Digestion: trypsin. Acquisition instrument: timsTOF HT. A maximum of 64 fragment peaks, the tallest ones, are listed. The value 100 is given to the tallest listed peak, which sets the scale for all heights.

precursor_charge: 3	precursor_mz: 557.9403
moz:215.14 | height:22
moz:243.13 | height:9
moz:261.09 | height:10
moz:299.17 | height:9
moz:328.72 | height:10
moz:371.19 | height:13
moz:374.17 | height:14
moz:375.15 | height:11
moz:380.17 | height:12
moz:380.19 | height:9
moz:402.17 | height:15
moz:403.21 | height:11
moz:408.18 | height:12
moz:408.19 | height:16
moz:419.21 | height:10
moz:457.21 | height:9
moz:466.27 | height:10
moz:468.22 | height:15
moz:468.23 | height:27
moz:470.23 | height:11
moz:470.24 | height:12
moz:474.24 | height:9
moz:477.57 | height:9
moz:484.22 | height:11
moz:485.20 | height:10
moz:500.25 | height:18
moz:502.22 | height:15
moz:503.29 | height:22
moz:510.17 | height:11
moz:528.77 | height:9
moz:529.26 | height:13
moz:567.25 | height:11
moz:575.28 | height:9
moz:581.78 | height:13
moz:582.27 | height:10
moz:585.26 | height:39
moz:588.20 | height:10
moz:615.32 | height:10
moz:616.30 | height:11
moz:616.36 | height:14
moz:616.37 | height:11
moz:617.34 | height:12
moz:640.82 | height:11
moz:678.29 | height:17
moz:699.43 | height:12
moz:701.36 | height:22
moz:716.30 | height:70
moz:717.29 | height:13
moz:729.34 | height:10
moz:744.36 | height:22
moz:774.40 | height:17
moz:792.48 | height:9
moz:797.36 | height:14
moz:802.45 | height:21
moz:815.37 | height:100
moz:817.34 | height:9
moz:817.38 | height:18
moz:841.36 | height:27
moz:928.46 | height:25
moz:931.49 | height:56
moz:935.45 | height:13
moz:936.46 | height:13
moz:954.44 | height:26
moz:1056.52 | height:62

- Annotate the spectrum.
    215.14 a2
  243.13 b2
  261.09 int. ME
  374.17 b3
  408.19 y7^2+
  470.23 y4
  485.20 b4-H2O
  500.25 y9^2+
  528.77 y10^2+
  567.25 y5-H2O
  585.26 y5
  616.30 b5
  640.82 y12-H2O^2+
  716.30 y6
  744.36 b7
  797.36 y7-H2O
  815.37 y7
  928.46 y8
  1056.52 y10

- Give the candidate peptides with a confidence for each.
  {"EIMEIGAIVMDDAHK": "very strong, 99%"}

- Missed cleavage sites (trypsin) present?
  Zero.